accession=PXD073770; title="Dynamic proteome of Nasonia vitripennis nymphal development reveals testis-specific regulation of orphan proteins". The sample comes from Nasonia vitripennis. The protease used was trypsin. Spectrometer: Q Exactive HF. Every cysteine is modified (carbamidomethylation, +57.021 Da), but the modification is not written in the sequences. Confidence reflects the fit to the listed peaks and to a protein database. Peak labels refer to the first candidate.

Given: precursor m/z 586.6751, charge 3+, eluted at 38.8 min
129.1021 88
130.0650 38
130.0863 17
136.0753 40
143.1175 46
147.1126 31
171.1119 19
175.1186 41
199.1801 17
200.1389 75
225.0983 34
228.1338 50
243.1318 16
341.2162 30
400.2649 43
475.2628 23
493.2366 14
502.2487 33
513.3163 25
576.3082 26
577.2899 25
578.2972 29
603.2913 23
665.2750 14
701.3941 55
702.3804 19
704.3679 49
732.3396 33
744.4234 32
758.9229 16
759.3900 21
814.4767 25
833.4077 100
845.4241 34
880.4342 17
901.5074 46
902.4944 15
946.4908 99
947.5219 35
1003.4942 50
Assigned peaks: y1 at 175.1186, y3 at 400.2649, y6 at 701.3941, b8 at 744.4234, y15(2+) at 758.9229, y7 at 814.4767, y8 at 901.5074
Peptide candidates: {"KIVSSTGALSLDSVPKR": "90%"}
Modified residues: none; Precursor mass error: -0.7 ppm; Cleavages seen: 7 of 16; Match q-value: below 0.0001; Protein's organism: Nasonia vitripennis; Precursor neutral mass: 1757.003 Da
Another precursor seems to contribute: NLLEQTGGVSR, charge 2, m/z 587.32; its peaks: b2 at 228.1338, b3 at 341.2162, y5 at 475.2628, y6 at 576.3082, y7 at 704.3679, y8 at 833.4077, y9 at 946.4908